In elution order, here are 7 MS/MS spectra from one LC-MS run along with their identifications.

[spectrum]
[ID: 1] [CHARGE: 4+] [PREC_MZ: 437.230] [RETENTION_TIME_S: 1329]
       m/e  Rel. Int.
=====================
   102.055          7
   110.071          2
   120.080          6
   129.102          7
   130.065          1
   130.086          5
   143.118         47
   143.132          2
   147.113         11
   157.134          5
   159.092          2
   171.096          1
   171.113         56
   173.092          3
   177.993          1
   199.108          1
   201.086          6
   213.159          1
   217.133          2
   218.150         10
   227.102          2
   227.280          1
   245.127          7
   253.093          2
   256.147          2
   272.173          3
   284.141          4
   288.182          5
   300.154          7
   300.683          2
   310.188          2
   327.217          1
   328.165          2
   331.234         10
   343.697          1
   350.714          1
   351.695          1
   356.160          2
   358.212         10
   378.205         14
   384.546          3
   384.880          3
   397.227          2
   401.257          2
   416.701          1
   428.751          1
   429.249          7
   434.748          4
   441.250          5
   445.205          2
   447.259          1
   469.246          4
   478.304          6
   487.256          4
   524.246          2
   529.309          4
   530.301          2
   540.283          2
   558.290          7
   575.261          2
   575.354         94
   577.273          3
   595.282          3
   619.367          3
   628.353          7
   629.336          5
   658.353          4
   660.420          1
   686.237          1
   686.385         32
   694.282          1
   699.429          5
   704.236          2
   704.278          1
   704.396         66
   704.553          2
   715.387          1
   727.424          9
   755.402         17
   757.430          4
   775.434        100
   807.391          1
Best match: AIDHSAPWLPEEKPR
Conf.: very likely, 90%
PTMs: none; Molecular formula: C79H120N22O23; Source protein: Queuine tRNA-ribosyltransferase (tgt, B2UMR2)
Fragment ions: {"y6": 755.402, "y6^2": 378.205, "b3": 300.154, "E immonium": 102.055, "a2": 157.134, "y7^2": 434.748, "y4": 529.309, "y5": 658.353, "y2": 272.173, "b6-H2O": 577.273, "y9^3 13C": 384.880, "b6": 595.282, "y9^3": 384.546, "b5": 524.246, "W immonium": 159.092, "H immonium": 110.071}
Apparently also in the isolation window: VAEPFLAK [z=2] - y1 147.113, b2 171.113, y2 218.150, y3 331.234, y4 478.304, y5 575.354, y6 704.396, y7 775.434

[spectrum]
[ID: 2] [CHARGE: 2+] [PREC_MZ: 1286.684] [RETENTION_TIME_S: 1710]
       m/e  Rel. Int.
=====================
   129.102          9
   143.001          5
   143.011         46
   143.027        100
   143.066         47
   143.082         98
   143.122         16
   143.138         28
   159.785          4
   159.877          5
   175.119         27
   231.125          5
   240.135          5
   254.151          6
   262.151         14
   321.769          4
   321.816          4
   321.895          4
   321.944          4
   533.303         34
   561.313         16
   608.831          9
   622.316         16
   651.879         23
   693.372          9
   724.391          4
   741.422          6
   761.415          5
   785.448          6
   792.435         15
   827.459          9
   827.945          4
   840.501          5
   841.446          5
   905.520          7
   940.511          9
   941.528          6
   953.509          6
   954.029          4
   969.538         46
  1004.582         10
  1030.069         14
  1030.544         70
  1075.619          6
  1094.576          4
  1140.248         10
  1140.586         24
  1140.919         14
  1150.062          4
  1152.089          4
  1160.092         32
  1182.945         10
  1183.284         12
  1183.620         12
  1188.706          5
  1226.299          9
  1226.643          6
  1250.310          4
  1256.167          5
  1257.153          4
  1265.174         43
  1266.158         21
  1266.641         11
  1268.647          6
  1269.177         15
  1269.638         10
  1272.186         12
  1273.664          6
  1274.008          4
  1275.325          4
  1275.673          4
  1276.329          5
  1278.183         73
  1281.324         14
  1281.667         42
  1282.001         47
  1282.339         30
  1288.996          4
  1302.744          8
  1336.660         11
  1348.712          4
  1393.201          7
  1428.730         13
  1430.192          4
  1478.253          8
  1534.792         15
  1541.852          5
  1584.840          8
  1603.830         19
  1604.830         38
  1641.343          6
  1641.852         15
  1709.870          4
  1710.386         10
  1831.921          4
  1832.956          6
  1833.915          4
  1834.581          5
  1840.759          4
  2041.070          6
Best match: ASIIEARVEPGTGSSATAIVESGTIR
Conf.: very likely, 90%
PTMs: none; Molecular formula: C108H186N32O40; Source protein: Translation initiation factor IF-2 (infB, B2UQQ3)
Fragment ions: {"precursor-NH3^2": 1278.183, "b9": 969.538, "b13": 1281.667, "y5": 533.303, "y1": 175.119, "y17": 1603.830, "y13-H2O": 1273.664, "y21-H2O": 2041.070, "b3-H2O": 254.151, "b7": 741.422, "b8": 840.501, "y7": 761.415, "b7-NH3": 724.391, "y14": 1348.712, "y22^2": 1094.576, "y19": 1831.921}

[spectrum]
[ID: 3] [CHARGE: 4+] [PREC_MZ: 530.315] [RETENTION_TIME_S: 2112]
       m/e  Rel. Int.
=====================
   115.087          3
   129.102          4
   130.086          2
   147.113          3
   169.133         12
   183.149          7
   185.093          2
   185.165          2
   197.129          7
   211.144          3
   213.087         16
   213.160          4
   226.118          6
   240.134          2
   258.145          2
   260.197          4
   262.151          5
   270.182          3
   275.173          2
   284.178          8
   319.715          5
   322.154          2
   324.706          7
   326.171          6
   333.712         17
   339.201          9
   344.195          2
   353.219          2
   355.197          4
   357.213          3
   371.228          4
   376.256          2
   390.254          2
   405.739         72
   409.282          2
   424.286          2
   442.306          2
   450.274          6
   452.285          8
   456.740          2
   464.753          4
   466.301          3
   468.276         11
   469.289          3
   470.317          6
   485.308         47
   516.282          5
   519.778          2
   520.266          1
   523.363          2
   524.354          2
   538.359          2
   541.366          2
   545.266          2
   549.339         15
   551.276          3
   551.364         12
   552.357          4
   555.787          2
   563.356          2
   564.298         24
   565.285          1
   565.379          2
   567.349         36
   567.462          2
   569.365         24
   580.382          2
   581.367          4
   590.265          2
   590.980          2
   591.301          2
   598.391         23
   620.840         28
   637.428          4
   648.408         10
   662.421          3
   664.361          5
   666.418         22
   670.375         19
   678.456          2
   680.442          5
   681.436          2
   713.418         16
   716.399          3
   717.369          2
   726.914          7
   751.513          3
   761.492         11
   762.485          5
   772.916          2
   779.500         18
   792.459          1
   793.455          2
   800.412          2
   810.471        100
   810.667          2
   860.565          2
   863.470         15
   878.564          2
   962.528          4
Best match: ELKVPVIVLAQLNRGPESR
Conf.: near certain, 98%
PTMs: none; Molecular formula: C94H164N28O27; Source protein: Replicative DNA helicase (Amuc_0427, B2UNF3)
Fragment ions: {"b5": 567.349, "y11^2": 620.840, "y10^2": 564.298, "b6": 666.418, "y12^2": 670.375, "b7": 779.500, "b6^2": 333.712, "b5-H2O": 549.339, "b7-H2O": 761.492, "b6-H2O": 648.408, "b5^2": 284.178, "b4-H2O": 452.285, "y13^2": 726.914, "b6-H2O^2": 324.706, "y2": 262.151, "b3": 371.228, "y8^2": 464.753, "b8-H2O": 860.565, "b3-H2O": 353.219, "b5-H2O^2": 275.173, "int VPVI": 409.282, "b8": 878.564, "y5": 545.266, "y10-NH3^2": 555.787, "y9-H2O^2": 519.778, "b7^2": 390.254, "y9-NH3^2": 520.266}
Apparently also in the isolation window: EKIVVPIPDIPQLK [z=3] - y1 147.113, b2 258.145, y2 260.197, y4 485.308, b5 569.365, y5 598.391, y6 713.418, y7 810.471

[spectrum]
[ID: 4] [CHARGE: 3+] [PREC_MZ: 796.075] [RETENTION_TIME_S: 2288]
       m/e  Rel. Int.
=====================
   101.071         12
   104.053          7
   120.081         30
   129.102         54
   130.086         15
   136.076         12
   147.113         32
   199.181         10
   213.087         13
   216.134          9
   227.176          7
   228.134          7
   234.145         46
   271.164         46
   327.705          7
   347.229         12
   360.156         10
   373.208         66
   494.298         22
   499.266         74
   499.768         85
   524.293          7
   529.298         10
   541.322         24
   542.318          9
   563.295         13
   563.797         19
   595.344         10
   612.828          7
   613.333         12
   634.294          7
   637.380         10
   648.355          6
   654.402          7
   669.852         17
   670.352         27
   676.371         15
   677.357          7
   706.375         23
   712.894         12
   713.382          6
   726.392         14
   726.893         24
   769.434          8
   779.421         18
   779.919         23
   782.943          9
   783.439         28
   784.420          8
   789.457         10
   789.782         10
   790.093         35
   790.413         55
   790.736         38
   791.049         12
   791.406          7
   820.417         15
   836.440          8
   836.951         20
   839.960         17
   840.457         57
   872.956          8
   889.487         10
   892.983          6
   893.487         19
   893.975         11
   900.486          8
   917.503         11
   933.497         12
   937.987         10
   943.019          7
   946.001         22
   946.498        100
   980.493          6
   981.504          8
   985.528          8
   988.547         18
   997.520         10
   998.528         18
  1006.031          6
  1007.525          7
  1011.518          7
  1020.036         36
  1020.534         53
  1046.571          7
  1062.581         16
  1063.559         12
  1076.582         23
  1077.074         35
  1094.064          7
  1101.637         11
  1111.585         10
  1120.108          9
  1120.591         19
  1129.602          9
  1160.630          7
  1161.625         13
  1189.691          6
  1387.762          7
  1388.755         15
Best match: QAKEMGFSDKYLAQIFGVPEK
Conf.: near certain, 99%
PTMs: none; Molecular formula: C109H168N26O32S; Source protein: Carbamoyl phosphate synthase large chain (carB, B2UPH5)
Fragment ions: {"y3": 373.208, "precursor-NH3^3": 790.413, "y1-H2O": 129.102, "y1": 147.113, "F immonium": 120.081, "y20-H2O^2": 1120.591, "y9": 988.547, "y1-NH3": 130.086, "y6": 676.371, "a1": 101.071, "Y immonium": 136.076, "y8": 917.503, "y10": 1101.637, "y7": 789.457, "y5": 529.298, "y20^2": 1129.602, "y10-H2O^2": 542.318, "y8-NH3": 900.486, "b11-H2O^2": 634.294, "M immonium": 104.053, "y19^2": 1094.064, "b18^2": 1007.525}
Apparently also in the isolation window: RRLDIPMDQVNLLNPDFLSK [z=3] - y2 234.145, y3 347.229, y4 494.298, b4 541.322, b5 654.402, y6 706.375, y7 820.417, y10 1160.630, y12 1387.762

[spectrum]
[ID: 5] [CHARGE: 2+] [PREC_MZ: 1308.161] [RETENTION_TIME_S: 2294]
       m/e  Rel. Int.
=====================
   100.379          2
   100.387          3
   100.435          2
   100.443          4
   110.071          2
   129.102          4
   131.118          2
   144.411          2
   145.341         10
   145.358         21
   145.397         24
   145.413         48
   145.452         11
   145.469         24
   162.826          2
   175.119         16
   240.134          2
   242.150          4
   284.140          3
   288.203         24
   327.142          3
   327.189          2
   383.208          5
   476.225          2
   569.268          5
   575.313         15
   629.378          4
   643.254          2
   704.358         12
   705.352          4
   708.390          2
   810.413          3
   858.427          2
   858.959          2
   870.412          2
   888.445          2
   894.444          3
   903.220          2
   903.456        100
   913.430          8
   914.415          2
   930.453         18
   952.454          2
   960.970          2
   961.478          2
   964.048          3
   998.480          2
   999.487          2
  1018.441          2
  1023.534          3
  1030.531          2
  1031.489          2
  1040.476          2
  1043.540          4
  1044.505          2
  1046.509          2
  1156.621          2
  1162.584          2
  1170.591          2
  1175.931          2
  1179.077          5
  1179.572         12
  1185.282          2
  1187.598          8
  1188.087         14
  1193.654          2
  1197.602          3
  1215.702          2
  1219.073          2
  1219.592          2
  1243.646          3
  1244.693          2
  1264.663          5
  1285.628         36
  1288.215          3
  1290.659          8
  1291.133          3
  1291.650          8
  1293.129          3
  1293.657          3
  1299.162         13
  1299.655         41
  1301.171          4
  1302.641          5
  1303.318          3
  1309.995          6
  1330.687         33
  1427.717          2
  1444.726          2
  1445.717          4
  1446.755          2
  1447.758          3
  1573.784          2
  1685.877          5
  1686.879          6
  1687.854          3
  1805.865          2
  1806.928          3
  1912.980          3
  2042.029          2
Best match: LQPWVADGRFDSSLLPEESAELR
Conf.: near certain, 99%
PTMs: none; Molecular formula: C116H179N31O38; Source protein: Alpha amylase catalytic region (Amuc_1637, B2UM13)
Fragment ions: {"y16^2": 903.456, "precursor-NH3^2": 1299.655, "b11": 1285.628, "y12": 1330.687, "y2": 288.203, "y8": 930.453, "y1": 175.119, "y5": 575.313, "precursor-H2O^2": 1299.162, "y6": 704.358, "y21-NH3^2 13C": 1179.572, "y21^2": 1187.598, "y8-NH3": 913.430, "b15 13C": 1686.879, "int PWVAD": 569.268, "int PWV": 383.208, "b15": 1685.877, "y21-NH3^2": 1179.077, "y9": 1043.540, "b2": 242.150, "y13": 1445.717, "b7": 810.413, "b9": 1023.534, "y11": 1243.646, "int PW": 284.140, "y16-H2O^2": 894.444, "int DGRF": 476.225, "int PEESAE": 643.254, "y17^2 13C": 961.478, "y10": 1156.621, "y13-H2O": 1427.717, "b10": 1170.591, "y17^2": 960.970, "y17-NH3^2": 952.454}

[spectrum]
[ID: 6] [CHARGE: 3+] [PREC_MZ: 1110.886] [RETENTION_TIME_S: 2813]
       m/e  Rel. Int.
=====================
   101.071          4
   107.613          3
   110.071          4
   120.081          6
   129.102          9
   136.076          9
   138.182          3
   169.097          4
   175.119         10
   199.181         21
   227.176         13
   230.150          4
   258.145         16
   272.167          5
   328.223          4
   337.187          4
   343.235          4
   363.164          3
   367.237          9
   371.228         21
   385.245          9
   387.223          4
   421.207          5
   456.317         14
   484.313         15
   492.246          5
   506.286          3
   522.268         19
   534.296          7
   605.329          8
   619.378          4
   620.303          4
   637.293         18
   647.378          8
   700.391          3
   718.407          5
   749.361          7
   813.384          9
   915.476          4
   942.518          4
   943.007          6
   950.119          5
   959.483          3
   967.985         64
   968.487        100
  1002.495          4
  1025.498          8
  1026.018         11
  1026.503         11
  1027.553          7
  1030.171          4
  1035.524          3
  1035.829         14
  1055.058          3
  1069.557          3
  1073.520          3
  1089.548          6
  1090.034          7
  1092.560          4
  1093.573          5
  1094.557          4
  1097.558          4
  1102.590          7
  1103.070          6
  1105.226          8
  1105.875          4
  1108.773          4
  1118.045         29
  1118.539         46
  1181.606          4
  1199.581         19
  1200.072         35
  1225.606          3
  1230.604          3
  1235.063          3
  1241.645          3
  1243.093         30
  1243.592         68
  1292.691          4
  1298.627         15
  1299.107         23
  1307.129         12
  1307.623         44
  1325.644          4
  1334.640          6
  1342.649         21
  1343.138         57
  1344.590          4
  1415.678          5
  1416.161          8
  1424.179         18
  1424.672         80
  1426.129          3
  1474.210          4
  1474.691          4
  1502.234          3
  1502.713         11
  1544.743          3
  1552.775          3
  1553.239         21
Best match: LITGVYAQSYGQDPLVEEVRKMTDDFAER
Conf.: near certain, 99%
PTMs: none; Molecular formula: C146H228N38O49S; Source protein: methylmalonyl-CoA mutase (Amuc_1983, B2UNS8)
Fragment ions: {"y16^2 13C": 968.487, "y21^2 13C": 1243.592, "y16^2": 967.985, "y19^2 13C": 1118.539, "y20^2 13C": 1200.072, "y21^2": 1243.093, "y19^2": 1118.045, "int ITGV": 371.228, "a2": 199.181, "y23^2": 1342.649, "y4": 522.268, "y20^2": 1199.581, "y5": 637.293, "y24^2": 1424.179, "int TGV": 258.145, "b5": 484.313, "y22-NH3^2": 1298.627, "a5": 456.317, "b2": 227.176, "y22^2": 1307.129, "y1": 175.119, "Y immonium": 136.076, "y13^2": 813.384, "b4": 385.245, "b4-H2O": 367.237, "precursor-NH3^3": 1105.226, "y17^2": 1025.498, "b6": 647.378, "y18^2": 1089.548, "F immonium": 120.081, "y24-NH3^2": 1415.678, "b7": 718.407, "int TGVY": 421.207, "b3": 328.223, "Q immonium": 101.071, "a6": 619.378, "int YAQ": 363.164, "y26^2": 1502.234, "y16-NH3^2": 959.483}

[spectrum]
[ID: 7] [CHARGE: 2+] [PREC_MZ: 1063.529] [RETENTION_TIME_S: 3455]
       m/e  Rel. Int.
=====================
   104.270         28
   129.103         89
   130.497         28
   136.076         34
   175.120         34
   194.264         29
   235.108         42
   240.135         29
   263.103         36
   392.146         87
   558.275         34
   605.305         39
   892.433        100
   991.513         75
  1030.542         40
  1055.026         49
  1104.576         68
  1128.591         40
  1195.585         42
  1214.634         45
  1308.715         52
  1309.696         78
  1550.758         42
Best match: DFEIANGAGFLVALCGEIMR
Conf.: very likely, 90%
PTMs: none; Molecular formula: C94H148N24O28S2; Source protein: Formate--tetrahydrofolate ligase (fhs, B2UN63)
Fragment ions: {"y8": 892.433, "b3": 392.146, "y9": 991.513, "y10": 1104.576, "precursor-NH3^2": 1055.026, "y15": 1550.758, "a2": 235.108, "y5": 605.305, "b2": 263.103, "y1": 175.120}

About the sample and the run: Biological source: Akkermansia muciniphila ATCC BAA-835. Experimental condition: strain: MucT (ATCC BAA-835); material: cells; medium: basal medium; treatment: vehicle control; time: 21 h. Proteolysis was carried out with trypsin. Measured on Orbitrap Exploris 480 (HCD).